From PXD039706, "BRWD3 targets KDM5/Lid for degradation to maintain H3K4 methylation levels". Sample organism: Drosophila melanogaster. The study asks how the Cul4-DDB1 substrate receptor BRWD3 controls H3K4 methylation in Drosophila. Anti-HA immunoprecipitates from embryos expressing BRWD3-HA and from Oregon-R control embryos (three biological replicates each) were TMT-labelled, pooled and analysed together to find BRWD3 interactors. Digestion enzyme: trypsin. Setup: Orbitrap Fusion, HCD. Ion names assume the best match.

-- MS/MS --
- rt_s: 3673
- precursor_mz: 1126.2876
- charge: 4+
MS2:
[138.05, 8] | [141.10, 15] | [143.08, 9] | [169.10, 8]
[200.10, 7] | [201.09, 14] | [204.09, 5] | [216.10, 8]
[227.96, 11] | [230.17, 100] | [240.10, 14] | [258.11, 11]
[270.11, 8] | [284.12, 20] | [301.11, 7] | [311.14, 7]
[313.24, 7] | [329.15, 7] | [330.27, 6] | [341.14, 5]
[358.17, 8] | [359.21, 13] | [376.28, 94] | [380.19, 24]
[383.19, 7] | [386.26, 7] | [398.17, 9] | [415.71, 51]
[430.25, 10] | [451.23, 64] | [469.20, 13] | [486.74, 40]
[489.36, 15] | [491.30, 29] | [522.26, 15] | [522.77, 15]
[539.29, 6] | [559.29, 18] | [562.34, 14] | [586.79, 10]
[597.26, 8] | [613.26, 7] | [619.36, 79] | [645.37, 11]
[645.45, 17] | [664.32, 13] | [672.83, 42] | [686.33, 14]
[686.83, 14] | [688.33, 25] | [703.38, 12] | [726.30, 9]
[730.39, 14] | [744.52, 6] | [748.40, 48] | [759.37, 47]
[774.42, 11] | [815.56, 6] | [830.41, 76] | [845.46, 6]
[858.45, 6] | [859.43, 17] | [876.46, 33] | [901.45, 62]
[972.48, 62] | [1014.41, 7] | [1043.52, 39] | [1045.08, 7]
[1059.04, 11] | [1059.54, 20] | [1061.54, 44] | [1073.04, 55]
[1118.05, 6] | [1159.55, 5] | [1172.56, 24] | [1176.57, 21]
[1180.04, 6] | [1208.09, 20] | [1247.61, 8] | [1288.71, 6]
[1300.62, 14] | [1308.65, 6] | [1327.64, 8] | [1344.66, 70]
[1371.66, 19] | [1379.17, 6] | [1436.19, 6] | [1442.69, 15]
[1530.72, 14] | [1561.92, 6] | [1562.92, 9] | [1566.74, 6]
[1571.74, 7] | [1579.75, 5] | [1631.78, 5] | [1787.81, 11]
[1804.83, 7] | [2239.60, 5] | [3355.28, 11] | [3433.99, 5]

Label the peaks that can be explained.
376.28 -> y1 +K(tmt); 491.30 -> y2 +D; 562.34 -> y3 +A; 619.36 -> y4 +G; 748.40 -> y5 +E; 876.46 -> y6 +Q; 1061.54 -> y8 +GQ; 1176.57 -> y9 +D; 1247.61 -> y10 +A; 1344.66 -> y11 +P; 672.83 -> y11 2+; 1530.72 -> y13 +GE; 1631.78 -> y14 +T; 359.21 -> b1 +(tmt)-E; 430.25 -> b2 +A; 559.29 -> b3 +E; 688.33 -> b4 +E; 759.37 -> b5 +A; 830.41 -> b6 +A; 901.45 -> b7 +A; 972.48 -> b8 +A; 1043.52 -> b9 +A; 1172.56 -> b10 +E; 1300.62 -> b11 +Q; 1371.66 -> b12 +A; 1442.69 -> b13 +A; 1787.81 -> b16 +SEE; 1073.04 -> b17 2+ +K(tmt); 1379.17 -> b23 2+; 1436.19 -> b24 2+ +N; 1579.75 -> b27 2+ +TGE; 730.39 -> y5-H2O; 858.45 -> y6-H2O; 859.43 -> y6-NH3; 522.26 -> y8-H2O 2+; 522.77 -> y8-NH3 2+; 1159.55 -> y9-NH3; 1327.64 -> y11-NH3; 664.32 -> y11-NH3 2+; 1804.83 -> b32-H2O 2+; 141.10 -> internal-PA-CO; 143.08 -> internal-AA; 169.10 -> internal-PA; 200.10 -> internal-QA; 201.09 -> internal-AE; 216.10 -> internal-TN; 240.10 -> internal-EQ-H2O; 258.11 -> internal-EQ; 270.11 -> internal-PGD; 284.12 -> internal-GEP; 301.11 -> internal-GDQ; 311.14 -> internal-AEQ-H2O; 329.15 -> internal-AEQ; 341.14 -> internal-PADG; 358.17 -> internal-QAAS; 398.17 -> internal-PGDQ; 469.20 -> internal-PADGQ; 597.26 -> internal-PADGQQ; 613.26 -> internal-PGDQTN; 703.38 -> internal-SEEK(tmt); 230.17 -> cleaved tag

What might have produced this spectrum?
(tmt)-EAEEAAAAAEQAASEEK(tmt)PGDQTNNTGEPADGQQEGADK(tmt)
Confidence in the match: almost certain, 99%

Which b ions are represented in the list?
b1, b2, b3, b4, b5, b6, b7, b8, b9, b10, b11, b12, b13, b16, b17, b23, b24 and b27.